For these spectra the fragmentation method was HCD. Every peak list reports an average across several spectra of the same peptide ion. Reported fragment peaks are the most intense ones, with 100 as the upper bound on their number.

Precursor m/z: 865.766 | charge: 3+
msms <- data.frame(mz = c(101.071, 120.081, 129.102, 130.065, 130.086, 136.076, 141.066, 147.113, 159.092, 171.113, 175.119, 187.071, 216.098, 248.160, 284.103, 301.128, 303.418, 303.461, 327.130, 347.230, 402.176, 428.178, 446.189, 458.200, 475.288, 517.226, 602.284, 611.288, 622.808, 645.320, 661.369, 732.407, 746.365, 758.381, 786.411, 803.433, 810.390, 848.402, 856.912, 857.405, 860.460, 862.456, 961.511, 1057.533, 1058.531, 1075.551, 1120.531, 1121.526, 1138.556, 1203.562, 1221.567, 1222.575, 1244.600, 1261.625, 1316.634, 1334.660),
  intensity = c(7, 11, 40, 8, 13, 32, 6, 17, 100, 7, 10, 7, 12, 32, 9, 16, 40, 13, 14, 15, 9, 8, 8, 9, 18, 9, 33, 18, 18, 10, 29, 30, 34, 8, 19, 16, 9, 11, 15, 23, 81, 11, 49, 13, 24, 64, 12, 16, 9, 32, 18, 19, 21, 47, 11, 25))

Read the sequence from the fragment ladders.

The precursor at m/z 865.766, charge 3+, has a neutral mass of 2594.276 Da.

Here is the y series, read from the C-terminus and starting from water plus a proton (19.018):
y1 147.113: +128.095 = K
y2 248.160: +101.047 = T
y3 347.230: +99.070 = V
y4 475.288: +128.058 = Q
y5 661.369: +186.081 = W
y6 732.407: +71.038 = A
y7 803.433: +71.026 = A
y8 860.460: +57.027 = G
y9 961.511: +101.051 = T
y10 1075.551: +114.040 = N
y11 1261.625: +186.074 = W
Mass difference, last y ion to MH+: 1333.66 = unidentified residues

Take a proton (1.007) as the start and read the b series from the N-terminus:
b 187.071: +186.064 = a mass that would fit W, or A + D, or E + G
b 446.189: +259.118 = a mass that would fit C + R, or K + M, or M + Q
b 517.226: +71.037 = A
b 645.320: +128.094 = K
b 746.365: +101.045 = T
b 1120.531: +374.166 = unidentified residues
b 1221.567: +101.036 = T
b 1334.660: +113.093 = L/I

These singly charged ions give only part of the sequence: [186.064][259.118]AKT[374.166]TLWNTGAAWQVTK. Read L as L or I.

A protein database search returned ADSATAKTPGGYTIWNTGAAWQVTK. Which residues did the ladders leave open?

186.064 = AD (calculated 186.064)
259.118 = SAT (calculated 259.117)
374.166 = PGGY (calculated 374.159)
Its calculated mass is 2594.277 Da, and the precursor gives 2594.276.

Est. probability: 99%
Ions assigned:
* 159.09 = imm W
* 860.46 = y8+
* 1075.55 = y10+
* 961.51 = y9+
* 1261.63 = y11+
* 129.10 = y1-H2O+
* 746.37 = b8+
* 602.28 = b13-H2O++
* 248.16 = y2+
* 1203.56 = b13-H2O+
* 136.08 = imm Y
* 732.41 = y6+
* 661.37 = y5+
* 1334.66 = b14+
* 1058.53 = y10-NH3+
* 1244.60 = y11-NH3+
* 786.41 = y7-NH3+
* 1222.58 = b13+ isotope
* 611.29 = b13++
* 1221.57 = b13+
* 622.81 = y11-NH3++
* 475.29 = y4+
* 147.11 = y1+
* 301.13 = internal-WN
* 803.43 = y7+
* 1121.53 = b12+ isotope
* 347.23 = y3+
* 327.13 = b4-H2O+
* 1057.53 = y10-H2O+
* 130.09 = y1-NH3+
* 216.10 = internal-NT
* 1120.53 = b12+
* 1316.63 = b14-H2O+
* 645.32 = b7+
* 402.18 = internal-WNT
* 517.23 = b6+
* 428.18 = b5-H2O+
* 446.19 = b5+
* 101.07 = imm Q
* 187.07 = b2+